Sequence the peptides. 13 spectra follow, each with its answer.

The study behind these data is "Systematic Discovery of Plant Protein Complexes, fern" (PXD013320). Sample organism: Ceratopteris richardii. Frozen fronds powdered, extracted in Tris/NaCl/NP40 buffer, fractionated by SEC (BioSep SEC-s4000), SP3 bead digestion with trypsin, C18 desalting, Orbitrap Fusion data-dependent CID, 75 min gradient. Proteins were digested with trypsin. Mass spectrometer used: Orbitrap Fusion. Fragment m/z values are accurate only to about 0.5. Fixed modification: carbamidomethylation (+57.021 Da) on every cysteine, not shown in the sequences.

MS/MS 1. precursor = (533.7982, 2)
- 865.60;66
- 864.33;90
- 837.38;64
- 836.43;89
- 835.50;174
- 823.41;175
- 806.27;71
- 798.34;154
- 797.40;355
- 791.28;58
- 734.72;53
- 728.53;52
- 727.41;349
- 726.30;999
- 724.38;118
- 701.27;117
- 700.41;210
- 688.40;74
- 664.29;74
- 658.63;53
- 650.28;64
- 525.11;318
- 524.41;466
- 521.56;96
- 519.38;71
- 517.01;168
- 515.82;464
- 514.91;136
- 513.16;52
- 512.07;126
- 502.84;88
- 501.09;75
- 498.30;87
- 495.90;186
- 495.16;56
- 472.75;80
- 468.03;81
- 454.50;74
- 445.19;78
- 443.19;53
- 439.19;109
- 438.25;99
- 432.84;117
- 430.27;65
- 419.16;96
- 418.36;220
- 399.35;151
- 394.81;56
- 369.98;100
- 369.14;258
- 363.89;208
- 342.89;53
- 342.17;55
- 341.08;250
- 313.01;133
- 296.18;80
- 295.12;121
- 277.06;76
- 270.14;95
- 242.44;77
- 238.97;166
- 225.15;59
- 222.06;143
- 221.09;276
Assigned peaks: y7 at 726.30, y7^2 at 363.89, y8 +A at 797.40, y8^2 at 399.35, b3 +LGV at 270.14, b4 +A at 341.08, b5 +P at 438.25, b6 +G at 495.16, b8 +ND at 724.38, b9 +V at 823.41, parent-H2O^2 at 524.41, y7+i at 727.41, y8+i at 798.34
Sequence: LGVAPGNDVPK
ID confidence: 99%
Neutral mass: 1065.582 Da

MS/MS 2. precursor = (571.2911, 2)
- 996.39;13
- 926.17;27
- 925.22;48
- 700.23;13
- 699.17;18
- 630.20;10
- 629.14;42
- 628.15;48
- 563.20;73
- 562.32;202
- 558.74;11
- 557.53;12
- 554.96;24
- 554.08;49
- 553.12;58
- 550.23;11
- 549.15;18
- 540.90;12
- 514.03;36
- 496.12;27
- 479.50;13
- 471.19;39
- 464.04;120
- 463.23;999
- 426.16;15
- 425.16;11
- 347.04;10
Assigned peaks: y3 +AEK at 347.04, y6 +PAI at 628.15, y9 +PEA at 925.22, y9^2 at 463.23, b5-H2O at 496.12, parent-H2O^2 at 562.32, y9+i at 926.17
Sequence: DTPEAPAIAEK
ID confidence: 90%
Neutral mass: 1140.568 Da

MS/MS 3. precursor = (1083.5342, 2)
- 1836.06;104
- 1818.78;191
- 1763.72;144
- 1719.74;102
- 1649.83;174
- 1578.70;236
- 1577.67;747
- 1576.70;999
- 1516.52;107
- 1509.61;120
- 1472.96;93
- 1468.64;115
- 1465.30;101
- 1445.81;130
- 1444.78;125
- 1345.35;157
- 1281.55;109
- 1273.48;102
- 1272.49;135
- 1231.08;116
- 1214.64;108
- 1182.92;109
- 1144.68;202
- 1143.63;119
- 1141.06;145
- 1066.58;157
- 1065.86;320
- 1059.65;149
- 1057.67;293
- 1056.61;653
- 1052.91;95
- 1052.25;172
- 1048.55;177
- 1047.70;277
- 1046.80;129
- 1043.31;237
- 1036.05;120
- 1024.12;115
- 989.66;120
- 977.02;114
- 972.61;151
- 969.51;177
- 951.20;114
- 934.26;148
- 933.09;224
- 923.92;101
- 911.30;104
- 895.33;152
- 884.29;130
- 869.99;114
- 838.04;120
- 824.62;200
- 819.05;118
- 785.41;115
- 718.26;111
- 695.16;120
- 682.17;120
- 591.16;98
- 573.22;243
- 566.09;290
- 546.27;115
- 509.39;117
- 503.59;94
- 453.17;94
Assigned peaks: y7 at 785.41, y9 +AL at 969.51, y10 +S at 1056.61, y11 +S at 1143.63, y12 +A at 1214.64, y14 +DD at 1444.78, y17 +DGM(+15.99) at 1763.72, y18^2 +T at 933.09, y19^2 +L at 989.66, b15 at 1509.61, b17-NH3 at 1719.74, b18-NH3 at 1818.78, y10+i at 1057.67, y14+i at 1445.81
Sequence: TSLTDGM(+15.99)DDASSALQNIVLAK
ID confidence: 99%
Neutral mass: 2165.054 Da

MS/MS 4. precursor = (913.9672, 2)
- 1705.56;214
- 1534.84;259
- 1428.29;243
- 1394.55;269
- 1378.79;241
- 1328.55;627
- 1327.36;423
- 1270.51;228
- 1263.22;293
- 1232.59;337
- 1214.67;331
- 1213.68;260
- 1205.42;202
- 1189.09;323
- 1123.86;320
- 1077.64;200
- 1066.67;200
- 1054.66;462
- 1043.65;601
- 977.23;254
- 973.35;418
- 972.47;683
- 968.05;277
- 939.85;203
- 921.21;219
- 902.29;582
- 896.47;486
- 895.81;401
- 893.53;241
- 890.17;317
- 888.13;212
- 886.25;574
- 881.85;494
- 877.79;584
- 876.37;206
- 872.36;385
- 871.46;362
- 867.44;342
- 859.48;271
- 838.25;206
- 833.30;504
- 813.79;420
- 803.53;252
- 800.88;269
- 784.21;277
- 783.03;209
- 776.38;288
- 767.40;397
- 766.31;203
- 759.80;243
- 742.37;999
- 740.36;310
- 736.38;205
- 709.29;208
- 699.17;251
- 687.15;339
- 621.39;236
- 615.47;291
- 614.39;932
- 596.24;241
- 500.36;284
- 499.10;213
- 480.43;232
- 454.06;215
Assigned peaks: y5 at 614.39, y6 +Q at 742.37, y7 +E at 871.46, y8 +T at 972.47, y9 +A at 1043.65, y11 +NL at 1270.51, y15^2 at 813.79, b12 at 1213.68, y5-H2O at 596.24, b8-H2O at 766.31, b5 or y4-NH3 at 500.36, y5+i at 615.47, y8+i at 973.35
Sequence: EAEAVGNLATEQPQLTR
ID confidence: 99%
Neutral mass: 1825.920 Da

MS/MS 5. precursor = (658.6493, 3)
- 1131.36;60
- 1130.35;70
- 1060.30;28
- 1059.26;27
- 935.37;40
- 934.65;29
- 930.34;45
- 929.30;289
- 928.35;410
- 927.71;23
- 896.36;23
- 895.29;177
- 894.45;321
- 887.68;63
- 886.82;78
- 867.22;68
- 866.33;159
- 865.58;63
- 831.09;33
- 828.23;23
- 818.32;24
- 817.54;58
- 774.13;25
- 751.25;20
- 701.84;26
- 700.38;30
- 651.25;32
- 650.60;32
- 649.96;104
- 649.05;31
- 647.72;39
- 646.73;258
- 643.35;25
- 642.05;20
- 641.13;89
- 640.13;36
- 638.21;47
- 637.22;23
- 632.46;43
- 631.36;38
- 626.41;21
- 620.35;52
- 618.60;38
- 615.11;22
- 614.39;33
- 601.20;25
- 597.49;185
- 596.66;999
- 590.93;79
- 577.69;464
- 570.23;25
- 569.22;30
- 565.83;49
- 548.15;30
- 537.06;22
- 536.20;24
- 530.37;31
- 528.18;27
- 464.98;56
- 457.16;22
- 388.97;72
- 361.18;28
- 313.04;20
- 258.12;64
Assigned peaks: y5 at 569.22, y11^2 at 700.38, y12^2 +M(+15.99) at 774.13, y13^2 +S at 817.54, y14^2 +P at 866.33, y14^3 at 577.69, y15^2 +G at 894.45, y15^3 at 596.66, b11^2 at 646.73
Sequence: DAGPSM(+15.99)YYIDYIATLHK
ID confidence: 90%
Neutral mass: 1972.926 Da

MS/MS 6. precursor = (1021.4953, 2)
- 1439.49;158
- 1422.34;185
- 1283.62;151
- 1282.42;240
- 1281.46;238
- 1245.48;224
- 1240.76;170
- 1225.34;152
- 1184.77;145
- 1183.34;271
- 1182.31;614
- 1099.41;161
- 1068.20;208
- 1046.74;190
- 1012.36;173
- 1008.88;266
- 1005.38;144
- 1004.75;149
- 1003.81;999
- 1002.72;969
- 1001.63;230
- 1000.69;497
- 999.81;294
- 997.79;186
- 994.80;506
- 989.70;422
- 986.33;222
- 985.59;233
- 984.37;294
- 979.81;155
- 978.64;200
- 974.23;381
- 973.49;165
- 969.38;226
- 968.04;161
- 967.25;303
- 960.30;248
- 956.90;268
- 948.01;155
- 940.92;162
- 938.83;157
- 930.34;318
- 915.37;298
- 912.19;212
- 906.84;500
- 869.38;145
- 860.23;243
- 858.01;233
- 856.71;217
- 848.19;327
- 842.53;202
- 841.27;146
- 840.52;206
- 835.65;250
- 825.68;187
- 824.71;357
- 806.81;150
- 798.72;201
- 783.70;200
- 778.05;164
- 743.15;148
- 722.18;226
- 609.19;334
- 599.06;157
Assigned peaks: y5 at 609.19, y6 +L at 722.18, y9 +SSA at 967.25, y10 +T at 1068.20, y11 +N at 1182.31, y12 +V at 1281.46, y14 +GT at 1439.49, b8 at 860.23, b9 +N at 974.23, b7-H2O at 743.15, parent-H2O^2 at 1012.36, y11+i at 1183.34, y12+i at 1282.42
Sequence: VNEM(+15.99)LGTVNTSSALSAFER
ID confidence: 90%
Neutral mass: 2040.976 Da

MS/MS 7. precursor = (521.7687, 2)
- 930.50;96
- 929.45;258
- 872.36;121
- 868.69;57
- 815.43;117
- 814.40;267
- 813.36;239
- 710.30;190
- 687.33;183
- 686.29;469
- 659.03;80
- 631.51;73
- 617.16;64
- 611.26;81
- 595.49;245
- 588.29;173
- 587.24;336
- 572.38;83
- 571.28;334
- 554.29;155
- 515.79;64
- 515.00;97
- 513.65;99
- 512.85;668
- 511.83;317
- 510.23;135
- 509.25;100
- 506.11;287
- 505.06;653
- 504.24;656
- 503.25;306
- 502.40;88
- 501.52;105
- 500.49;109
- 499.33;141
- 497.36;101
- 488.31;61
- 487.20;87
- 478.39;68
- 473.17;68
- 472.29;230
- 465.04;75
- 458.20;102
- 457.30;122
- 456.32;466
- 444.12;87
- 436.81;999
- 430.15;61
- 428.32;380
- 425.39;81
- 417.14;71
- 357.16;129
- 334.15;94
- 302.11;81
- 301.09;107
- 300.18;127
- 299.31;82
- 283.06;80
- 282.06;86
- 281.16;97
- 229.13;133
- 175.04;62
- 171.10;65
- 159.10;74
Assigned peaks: y1 +R at 175.04, y4 +PIA at 456.32, y5 +D at 571.28, y6 +D at 686.29, y7 +W at 872.36, y7^2 at 436.81, y8 +G at 929.45, b2 +LG at 171.10, b3 +W at 357.16, b4 +D at 472.29, b5 +D at 587.24, y5-NH3 at 554.29, y2-NH3 or y4^2 at 229.13, parent-H2O^2 at 512.85, W immonium at 159.10, y4+i at 457.30, b4+i at 473.17, y5+i at 572.38, b5+i at 588.29, y6+i at 687.33, y8+i at 930.50
Sequence: LGWDDPIAR
ID confidence: 99%
Neutral mass: 1041.523 Da

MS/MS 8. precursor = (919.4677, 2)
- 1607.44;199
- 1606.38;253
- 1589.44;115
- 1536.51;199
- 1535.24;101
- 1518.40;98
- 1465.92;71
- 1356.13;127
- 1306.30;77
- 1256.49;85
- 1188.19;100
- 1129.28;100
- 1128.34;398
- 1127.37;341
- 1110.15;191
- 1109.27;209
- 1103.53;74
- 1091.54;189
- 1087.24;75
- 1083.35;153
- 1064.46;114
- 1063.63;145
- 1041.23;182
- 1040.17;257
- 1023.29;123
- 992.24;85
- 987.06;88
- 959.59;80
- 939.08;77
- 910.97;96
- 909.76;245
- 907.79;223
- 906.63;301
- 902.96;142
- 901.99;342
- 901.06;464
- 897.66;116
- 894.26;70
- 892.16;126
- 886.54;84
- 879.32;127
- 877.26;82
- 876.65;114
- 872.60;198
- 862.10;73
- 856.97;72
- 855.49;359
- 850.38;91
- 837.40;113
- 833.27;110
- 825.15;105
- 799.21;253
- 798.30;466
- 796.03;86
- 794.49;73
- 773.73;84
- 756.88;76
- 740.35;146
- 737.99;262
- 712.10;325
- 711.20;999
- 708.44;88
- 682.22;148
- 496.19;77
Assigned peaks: y7 at 711.20, y8 +S at 798.30, b7 at 682.22, b10 +DNE at 1040.17, b11 +S at 1127.37, b9-NH3 at 894.26, b11-H2O at 1109.27, b10-NH3 or y10-H2O at 1023.29, y7+i at 712.10, y8+i at 799.21
Sequence: GLVVLAEDNESPPDVAGR
ID confidence: 90%
Neutral mass: 1836.921 Da

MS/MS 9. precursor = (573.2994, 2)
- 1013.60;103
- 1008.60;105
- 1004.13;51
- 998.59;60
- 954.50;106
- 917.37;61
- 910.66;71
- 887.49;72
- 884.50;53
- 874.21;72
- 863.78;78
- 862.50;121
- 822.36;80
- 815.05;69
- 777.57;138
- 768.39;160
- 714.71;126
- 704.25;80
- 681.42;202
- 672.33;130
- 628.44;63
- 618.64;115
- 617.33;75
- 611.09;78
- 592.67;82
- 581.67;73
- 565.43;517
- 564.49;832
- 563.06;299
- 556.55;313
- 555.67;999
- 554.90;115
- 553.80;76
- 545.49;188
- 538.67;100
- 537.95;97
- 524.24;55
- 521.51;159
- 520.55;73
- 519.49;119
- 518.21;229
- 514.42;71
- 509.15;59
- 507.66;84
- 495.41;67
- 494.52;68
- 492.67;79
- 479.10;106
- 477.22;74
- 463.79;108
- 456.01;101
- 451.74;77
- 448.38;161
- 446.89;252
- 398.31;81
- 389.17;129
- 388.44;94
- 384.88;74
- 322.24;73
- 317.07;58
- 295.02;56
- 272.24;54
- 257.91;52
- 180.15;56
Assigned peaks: y5 at 518.21, y6 +V at 617.33, y7 +S at 704.25, y8^2 +A at 388.44, y10 +AA at 917.37, b7 at 628.44, b10 +ANA at 884.50, b8-H2O at 681.42, b11-NH3 at 954.50, a3 at 272.24, parent-H2O^2 at 564.49
Sequence: VEAAASVANASR
ID confidence: 99%
Neutral mass: 1144.584 Da

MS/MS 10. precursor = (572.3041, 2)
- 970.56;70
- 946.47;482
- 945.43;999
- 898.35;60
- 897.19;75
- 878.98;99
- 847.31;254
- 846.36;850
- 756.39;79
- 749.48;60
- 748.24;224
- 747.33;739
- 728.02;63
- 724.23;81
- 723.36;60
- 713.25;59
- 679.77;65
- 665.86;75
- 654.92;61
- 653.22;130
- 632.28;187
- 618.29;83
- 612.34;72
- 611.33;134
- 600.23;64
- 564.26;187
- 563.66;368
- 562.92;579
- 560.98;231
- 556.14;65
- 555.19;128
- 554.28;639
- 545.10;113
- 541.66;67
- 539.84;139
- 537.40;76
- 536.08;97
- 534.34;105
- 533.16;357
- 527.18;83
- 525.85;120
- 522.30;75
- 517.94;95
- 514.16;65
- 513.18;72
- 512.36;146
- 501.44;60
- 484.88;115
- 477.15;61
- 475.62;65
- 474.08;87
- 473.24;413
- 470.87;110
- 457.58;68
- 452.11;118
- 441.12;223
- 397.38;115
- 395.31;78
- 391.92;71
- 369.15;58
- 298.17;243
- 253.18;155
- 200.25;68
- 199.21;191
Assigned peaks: y4 at 533.16, y5 +V at 632.28, y6 +D at 747.33, y7 +V at 846.36, y8 +V at 945.43, y8^2 at 473.24, b2 +VV at 199.21, b3 +V at 298.17, b4 +V at 397.38, b5 +D at 512.36, b6 +V at 611.33, parent-H2O^2 at 562.92, y4+i at 534.34, y6+i at 748.24, y7+i at 847.31, y8+i at 946.47
Sequence: VVVVDVDENR
ID confidence: 99%
Neutral mass: 1142.594 Da

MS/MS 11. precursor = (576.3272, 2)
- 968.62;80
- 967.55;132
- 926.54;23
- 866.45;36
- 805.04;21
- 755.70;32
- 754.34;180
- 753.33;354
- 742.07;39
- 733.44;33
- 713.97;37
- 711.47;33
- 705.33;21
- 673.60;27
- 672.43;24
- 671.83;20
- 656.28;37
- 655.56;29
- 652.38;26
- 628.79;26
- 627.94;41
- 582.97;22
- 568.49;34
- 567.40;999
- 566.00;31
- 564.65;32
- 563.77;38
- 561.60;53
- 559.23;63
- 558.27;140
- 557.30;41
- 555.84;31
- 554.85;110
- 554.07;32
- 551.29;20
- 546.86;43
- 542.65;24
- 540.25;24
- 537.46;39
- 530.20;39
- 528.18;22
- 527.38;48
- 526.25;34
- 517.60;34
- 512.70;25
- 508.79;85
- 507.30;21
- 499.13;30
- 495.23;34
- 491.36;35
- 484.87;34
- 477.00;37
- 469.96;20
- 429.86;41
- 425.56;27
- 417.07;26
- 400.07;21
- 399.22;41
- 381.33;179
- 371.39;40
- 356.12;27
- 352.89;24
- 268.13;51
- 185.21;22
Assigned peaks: y5 at 656.28, y6 +P at 753.33, y7 +I at 866.45, y8 +T at 967.55, b2 +IA at 185.21, b4 +TI at 399.22, b3-H2O at 268.13, b4-H2O at 381.33, parent-H2O^2 at 567.40, y6+i at 754.34, y8+i at 968.62
Sequence: IATIPFFTNK
ID confidence: 99%
Neutral mass: 1150.640 Da

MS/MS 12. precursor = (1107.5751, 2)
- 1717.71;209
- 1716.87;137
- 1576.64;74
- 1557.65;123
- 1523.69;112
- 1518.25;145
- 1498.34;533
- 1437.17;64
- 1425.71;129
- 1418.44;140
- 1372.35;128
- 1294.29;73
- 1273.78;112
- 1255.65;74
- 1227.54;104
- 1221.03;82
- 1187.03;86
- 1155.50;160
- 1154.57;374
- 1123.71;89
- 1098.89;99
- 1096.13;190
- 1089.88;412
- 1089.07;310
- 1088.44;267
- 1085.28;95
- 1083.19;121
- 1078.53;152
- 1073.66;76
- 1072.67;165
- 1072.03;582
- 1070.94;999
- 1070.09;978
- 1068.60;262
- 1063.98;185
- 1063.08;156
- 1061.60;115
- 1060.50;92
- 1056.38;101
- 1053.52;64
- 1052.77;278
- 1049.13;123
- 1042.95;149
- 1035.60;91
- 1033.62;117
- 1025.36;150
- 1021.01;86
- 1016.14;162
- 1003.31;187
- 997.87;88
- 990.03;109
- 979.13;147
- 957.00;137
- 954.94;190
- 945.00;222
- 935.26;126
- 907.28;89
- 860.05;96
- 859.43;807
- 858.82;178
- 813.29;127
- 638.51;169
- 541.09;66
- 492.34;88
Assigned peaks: y5 at 541.09, y6 +P at 638.51, y11 at 1154.57, y14 +AEA at 1425.71, y17 +PPP at 1716.87, y17^2 at 859.43, y19^2 +AT at 945.00, b11 at 1060.50, b16 at 1576.64, parent-H2O^2 at 1098.89, y11+i at 1155.50
Sequence: EPVATPPPAEAPPPPQPEPAPK
ID confidence: 90%
Neutral mass: 2213.136 Da

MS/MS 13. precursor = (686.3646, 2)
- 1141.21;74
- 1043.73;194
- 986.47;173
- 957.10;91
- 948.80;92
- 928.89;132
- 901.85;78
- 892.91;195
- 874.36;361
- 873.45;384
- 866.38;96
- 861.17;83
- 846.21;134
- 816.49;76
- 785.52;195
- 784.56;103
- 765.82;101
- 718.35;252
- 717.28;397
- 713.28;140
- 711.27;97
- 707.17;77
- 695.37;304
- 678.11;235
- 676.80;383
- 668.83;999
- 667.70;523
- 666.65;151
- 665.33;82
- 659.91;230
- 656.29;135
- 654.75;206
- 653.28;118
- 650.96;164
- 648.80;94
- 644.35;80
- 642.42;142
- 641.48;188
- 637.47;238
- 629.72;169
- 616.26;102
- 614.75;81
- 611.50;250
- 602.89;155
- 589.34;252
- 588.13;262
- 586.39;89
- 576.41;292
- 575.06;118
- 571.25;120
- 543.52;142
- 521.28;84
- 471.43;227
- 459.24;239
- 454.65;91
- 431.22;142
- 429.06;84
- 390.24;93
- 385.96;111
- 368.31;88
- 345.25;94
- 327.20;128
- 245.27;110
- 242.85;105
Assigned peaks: y3 +NTR at 390.24, y5 +PT at 588.13, y6 +E at 717.28, y7 +V at 816.49, y8 +G at 873.45, y9 +L at 986.47, y11^2 +QG at 586.39, b4 at 385.96, b8 at 784.56, y5-NH3 at 571.25
Sequence: LSQGLGVEPTNTR
ID confidence: 99%
Neutral mass: 1370.715 Da